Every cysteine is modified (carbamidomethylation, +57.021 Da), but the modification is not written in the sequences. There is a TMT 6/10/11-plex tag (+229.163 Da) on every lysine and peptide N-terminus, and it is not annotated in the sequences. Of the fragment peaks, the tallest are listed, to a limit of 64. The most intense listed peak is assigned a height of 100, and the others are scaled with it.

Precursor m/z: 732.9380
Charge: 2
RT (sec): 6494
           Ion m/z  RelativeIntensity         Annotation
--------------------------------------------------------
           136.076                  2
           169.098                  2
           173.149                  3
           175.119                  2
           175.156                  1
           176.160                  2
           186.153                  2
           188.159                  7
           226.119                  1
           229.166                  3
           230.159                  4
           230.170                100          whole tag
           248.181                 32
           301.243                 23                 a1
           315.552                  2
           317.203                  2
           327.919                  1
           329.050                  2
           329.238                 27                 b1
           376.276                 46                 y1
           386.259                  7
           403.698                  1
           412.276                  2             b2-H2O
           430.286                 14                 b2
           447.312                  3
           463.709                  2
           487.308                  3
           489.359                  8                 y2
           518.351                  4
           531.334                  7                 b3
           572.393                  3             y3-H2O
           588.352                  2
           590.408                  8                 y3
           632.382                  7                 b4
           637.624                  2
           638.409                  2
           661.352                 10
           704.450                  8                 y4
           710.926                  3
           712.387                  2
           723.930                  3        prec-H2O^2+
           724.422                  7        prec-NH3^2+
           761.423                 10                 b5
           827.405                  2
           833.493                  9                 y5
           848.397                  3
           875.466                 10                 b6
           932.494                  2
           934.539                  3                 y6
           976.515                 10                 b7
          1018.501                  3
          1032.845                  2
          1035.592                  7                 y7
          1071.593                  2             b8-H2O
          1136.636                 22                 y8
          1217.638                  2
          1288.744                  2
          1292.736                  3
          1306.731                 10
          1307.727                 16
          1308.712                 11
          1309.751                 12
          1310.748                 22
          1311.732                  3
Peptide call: VTTTENTIK
Match confidence: 99%
Formula: C58[13C]8H115N13[15N]2O21; Calculated monoisotopic mass: 1463.8601 Da; Cleavages seen: 8 of 8; Observed mass: 1463.861 Da

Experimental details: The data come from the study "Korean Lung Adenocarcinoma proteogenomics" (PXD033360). The sample is from Homo sapiens. Recorded for this sample: material: lung tissue; clinical group: never-smoker lung adenocarcinoma without EGFR or ALK alteration; extract: tryptic peptides, high-pH reversed-phase fraction, global proteome; fraction: 20. Digestion enzyme: trypsin. Instrument and fragmentation method: Q Exactive, HCD.